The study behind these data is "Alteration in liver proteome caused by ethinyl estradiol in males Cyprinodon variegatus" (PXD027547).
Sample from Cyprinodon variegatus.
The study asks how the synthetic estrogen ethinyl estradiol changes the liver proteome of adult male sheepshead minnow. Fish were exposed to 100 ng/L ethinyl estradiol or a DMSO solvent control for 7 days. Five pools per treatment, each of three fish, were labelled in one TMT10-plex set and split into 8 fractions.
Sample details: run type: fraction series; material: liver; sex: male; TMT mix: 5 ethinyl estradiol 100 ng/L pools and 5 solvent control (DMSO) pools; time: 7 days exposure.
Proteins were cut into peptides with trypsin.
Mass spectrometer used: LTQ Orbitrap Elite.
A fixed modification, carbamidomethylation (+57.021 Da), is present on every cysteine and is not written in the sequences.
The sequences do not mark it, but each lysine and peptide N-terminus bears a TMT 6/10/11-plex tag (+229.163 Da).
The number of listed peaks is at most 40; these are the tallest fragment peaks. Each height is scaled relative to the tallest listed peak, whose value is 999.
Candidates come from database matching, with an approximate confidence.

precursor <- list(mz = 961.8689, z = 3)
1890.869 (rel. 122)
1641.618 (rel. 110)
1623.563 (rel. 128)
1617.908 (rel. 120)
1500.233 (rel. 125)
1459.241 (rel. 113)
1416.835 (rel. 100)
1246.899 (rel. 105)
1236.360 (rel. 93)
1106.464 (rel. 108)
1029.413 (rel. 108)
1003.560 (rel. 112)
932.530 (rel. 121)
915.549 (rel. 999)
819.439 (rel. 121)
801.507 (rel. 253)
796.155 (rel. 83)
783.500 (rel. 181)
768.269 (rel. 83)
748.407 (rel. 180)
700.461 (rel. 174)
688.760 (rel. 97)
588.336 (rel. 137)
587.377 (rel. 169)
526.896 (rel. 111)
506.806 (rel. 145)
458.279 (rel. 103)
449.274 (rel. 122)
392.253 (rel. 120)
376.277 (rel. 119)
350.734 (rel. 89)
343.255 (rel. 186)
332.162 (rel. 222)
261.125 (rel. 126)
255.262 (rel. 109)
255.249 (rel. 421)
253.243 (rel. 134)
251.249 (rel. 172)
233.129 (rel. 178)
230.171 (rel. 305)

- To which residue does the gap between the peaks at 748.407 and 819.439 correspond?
  Taking the difference yields 71.032, in agreement with alanine (A), residue mass 71.037.

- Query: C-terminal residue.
  Lysine, written K.

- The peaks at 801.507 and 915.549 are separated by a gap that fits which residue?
  For a gap of 114.042, the match is asparagine (N), with residue mass 114.043.

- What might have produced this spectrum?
  LPFLTNPYAVAITSYALANEEK (0.99)

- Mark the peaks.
  915.549,b6
230.171,cleaved tag
801.507,b5
332.162,int(PYA)
343.255,b1
783.500,b5-H2O
748.407,y4
233.129,int(PY-CO)
700.461,b4
587.377,b3
261.125,int(PY)
819.439,y5
932.530,y6
376.277,y1
1003.560,y7
1416.835,b11